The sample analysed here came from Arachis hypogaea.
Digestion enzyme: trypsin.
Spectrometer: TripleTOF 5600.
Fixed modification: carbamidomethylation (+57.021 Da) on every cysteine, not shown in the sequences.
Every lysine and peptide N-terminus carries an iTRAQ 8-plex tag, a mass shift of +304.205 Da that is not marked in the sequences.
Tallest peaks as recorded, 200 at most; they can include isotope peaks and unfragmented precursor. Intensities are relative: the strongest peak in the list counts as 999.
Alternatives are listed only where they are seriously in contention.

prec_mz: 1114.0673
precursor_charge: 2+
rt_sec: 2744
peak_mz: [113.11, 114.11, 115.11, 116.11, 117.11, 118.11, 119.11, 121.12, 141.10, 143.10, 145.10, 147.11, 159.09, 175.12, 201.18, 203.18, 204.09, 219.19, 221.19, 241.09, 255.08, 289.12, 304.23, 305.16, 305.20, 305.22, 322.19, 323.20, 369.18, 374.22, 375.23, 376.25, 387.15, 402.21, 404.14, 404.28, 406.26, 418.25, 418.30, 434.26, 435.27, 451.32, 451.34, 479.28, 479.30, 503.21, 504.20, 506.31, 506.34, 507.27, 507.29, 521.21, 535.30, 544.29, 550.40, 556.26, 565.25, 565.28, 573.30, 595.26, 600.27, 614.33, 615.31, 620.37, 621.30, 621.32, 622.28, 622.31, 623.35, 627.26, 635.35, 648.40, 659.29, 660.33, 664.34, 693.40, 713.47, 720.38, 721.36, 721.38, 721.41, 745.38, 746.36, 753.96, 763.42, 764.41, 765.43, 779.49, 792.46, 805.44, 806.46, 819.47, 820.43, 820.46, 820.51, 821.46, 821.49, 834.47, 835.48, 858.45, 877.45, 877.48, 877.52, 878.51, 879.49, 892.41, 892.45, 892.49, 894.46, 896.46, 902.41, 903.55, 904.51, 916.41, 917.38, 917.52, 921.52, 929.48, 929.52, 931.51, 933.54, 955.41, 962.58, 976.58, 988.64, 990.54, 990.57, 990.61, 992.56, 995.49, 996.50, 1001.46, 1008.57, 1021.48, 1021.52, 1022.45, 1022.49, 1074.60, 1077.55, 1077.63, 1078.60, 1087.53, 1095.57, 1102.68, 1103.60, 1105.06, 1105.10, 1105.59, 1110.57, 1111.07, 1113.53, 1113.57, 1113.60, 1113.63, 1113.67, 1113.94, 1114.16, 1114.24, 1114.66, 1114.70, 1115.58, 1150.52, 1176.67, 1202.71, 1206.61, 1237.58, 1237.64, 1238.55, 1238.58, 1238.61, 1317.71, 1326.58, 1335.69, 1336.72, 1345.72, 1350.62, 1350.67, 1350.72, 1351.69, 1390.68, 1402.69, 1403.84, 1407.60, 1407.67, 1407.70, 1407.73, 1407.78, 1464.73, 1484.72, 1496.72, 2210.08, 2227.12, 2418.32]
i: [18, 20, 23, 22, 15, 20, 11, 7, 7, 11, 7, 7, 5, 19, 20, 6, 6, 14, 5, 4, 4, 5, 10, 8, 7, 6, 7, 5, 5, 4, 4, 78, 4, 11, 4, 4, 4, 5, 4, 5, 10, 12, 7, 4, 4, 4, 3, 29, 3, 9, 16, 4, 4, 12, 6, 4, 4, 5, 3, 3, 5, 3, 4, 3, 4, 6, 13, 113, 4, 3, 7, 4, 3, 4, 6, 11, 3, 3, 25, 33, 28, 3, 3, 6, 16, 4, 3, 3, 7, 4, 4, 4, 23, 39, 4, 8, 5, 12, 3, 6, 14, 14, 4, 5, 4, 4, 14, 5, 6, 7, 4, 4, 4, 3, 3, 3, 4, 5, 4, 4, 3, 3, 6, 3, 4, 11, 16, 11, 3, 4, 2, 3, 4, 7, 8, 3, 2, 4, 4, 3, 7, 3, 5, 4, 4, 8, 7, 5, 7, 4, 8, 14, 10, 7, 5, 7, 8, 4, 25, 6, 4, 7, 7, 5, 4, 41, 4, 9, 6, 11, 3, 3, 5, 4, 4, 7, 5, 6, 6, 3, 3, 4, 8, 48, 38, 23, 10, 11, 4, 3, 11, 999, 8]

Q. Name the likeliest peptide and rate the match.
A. {"AMDVVGISEEEQEAIFR": "confident"}

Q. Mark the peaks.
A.
ion	m/z
p	2227.12
b3	622.31
b1	376.25
y12	1407.67
y10	1237.58
b5	820.46
b4	721.38
y4	506.31
reporter ion	115.11
reporter ion	116.11
reporter ion	118.11
reporter ion	114.11
y1	175.12
reporter ion	113.11
b7	990.57
y6	763.42
b2	507.29
reporter ion	117.11
y7	892.45
b6	877.48
b11	1464.73
reporter ion	119.11
y3	435.27
y2-NH3	305.16
b5 M+1	821.46
p-H2O²⁺	1105.06
y8	1021.48
y9	1150.52
y2	322.19
reporter ion	121.12
a5	792.46
y5	635.35
y10 M+1	1238.58
y3-NH3	418.25
b10	1335.69
y11	1350.67
internal EEQ	387.15
a2	479.30
b9	1206.61
y12-NH3	1390.68
y8 M+1	1022.49

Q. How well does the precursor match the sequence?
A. Compared with the calculated m/z (1114.0645), the error amounts to +2.5 ppm.

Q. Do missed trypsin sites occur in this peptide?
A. There are none.

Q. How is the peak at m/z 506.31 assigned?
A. That peak, m/z 506.31, is y4: the last 4 residues (AIFR), charge 1+.